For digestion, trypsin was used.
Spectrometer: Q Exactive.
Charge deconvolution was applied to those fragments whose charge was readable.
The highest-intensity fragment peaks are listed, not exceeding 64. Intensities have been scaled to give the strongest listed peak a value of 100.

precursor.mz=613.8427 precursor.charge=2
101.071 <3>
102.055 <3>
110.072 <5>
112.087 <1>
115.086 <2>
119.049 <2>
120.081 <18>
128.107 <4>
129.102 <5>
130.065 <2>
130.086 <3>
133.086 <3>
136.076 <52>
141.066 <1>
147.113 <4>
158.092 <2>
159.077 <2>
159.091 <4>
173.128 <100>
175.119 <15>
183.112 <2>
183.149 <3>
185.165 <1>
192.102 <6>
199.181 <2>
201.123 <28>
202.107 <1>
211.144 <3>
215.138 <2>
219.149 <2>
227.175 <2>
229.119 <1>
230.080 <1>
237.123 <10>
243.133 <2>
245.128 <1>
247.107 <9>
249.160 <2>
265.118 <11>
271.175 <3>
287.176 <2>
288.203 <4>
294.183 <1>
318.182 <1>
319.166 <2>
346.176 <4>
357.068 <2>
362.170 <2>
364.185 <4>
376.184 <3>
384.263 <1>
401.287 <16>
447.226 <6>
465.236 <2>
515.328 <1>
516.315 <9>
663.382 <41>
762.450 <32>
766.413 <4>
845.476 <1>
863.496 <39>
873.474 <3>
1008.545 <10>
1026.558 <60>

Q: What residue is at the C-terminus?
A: Arginine, written R.

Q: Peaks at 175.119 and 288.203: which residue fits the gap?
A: A residue mass of 113.084, that of leucine or isoleucine (L/I), matches the observed gap of 113.084.

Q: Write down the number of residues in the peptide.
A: Number of residues: 10.

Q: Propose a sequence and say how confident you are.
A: SIYTVFDLLR
Match probability: 99%

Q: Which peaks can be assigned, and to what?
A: 173.128 [a2] | 1026.558 [y8] | 136.076 [imm. Y] | 663.382 [y5] | 863.496 [y7] | 762.450 [y6] | 201.123 [b2] | 120.081 [imm. F] | 401.287 [y3] | 175.119 [y1] | 265.118 [internal-YT] | 1008.545 [y8-18] | 237.123 [internal-YT-28] | 247.107 [internal-YT-18] | 516.315 [y4] | 447.226 [b4-18] | 346.176 [b3-18] | 364.185 [b3] | 288.203 [y2] | 271.175 [y2-17] | 376.184 [internal-FDL] | 158.092 [y1-17] | 183.112 [b2-18] | 465.236 [b4] | 362.170 [internal-VFD] | 227.175 [internal-LL] | 199.181 [internal-LL-28] | 229.119 [internal-DL] | 112.087 [imm. R-17] | 384.263 [y3-17]

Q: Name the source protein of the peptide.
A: Solute carrier family 22 member 6-A (oatx, A0AC58IBM6), residues 326 to 335.

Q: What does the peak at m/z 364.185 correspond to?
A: Assignment for m/z 364.185: b3, i.e. the first 3 residues (SIY), charge 1+.

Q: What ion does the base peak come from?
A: The m/z 173.128 peak is a2, meaning the first 2 residues (SI), charge 1+, minus CO.